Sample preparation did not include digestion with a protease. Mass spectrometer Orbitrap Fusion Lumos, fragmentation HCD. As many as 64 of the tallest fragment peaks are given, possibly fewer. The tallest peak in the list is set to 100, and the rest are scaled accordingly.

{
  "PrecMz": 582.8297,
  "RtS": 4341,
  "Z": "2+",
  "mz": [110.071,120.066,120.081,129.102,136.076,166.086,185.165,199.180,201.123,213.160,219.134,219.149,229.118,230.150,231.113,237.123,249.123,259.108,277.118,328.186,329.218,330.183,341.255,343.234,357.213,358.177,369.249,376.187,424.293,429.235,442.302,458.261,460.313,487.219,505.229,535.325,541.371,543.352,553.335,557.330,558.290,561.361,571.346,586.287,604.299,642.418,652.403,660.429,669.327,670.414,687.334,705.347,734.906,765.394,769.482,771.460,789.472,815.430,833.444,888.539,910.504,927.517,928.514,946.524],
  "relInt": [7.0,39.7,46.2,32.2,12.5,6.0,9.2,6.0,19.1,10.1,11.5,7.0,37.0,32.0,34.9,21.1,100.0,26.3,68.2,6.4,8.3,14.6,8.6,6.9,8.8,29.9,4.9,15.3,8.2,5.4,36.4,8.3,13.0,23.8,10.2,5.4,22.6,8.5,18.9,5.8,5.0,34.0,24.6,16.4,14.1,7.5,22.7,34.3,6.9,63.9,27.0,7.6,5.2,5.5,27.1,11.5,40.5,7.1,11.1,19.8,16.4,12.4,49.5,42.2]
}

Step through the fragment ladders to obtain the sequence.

The precursor at m/z 582.8297 with charge 2+ has a neutral mass of 1163.645 Da.

From a start of water plus a proton (19.018), the y ions read from the C-terminal end:
y1 120.066: +101.048 = T
y2 219.134: +99.068 = V
y4 460.313: +241.179 = a gap, perhaps K + L/I
y5 561.361: +101.048 = T
y6 660.429: +99.068 = V
y7 789.472: +129.043 = E
y8 888.539: +99.067 = V
Whole peptide (MH+) minus the last y ion: 276.11 = a gap, perhaps E + F

Stepping through the b ions from the N-terminus, beginning from a proton (1.007):
b2 277.118: +276.111 = a gap, perhaps E + F
b3 376.187: +99.069 = V
b4 505.229: +129.042 = E
b5 604.299: +99.070 = V
b6 705.347: +101.048 = T
b7 833.444: +128.097 = K
b8 946.524: +113.080 = L/I
Subtracting water and the last b ion from MH+: 200.12 = a gap, perhaps L/I + S, or T + V

Putting the steps together: <276.111>VEVTKLVT. This is not a full sequence. Leu and Ile weigh the same, so both are written L.

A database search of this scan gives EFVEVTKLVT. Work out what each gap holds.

276.111: EF, 276.111 by calculation
The peptide's calculated mass is 1163.644 Da.

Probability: 0.99
Ion assignments: {"y1": 120.07, "y2": 219.13, "y4": 460.31, "y5": 561.36, "y6": 660.43, "y7": 789.47, "y8": 888.54, "b2": 277.12, "b3": 376.19, "b4": 505.23, "b5": 604.30, "b6": 705.35, "b7": 833.44, "b8": 946.52, "y2-H2O": 201.12, "y4-H2O": 442.30, "y5-H2O": 543.35, "y6-H2O": 642.42, "y7-H2O": 771.46, "b2-H2O": 259.11, "b3-H2O": 358.18, "b4-H2O": 487.22, "b5-H2O": 586.29, "b6-H2O": 687.33, "b7-H2O": 815.43, "b8-H2O": 928.51, "a2": 249.12, "internal LV-CO": 185.17, "internal LV": 213.16, "internal VE": 229.12, "internal TK": 230.15, "internal VEV": 328.19, "internal VTK": 329.22, "internal KLV": 341.26, "internal TKL": 343.23, "internal VEVT": 429.24, "internal EVTK": 458.26, "imm. F": 120.08}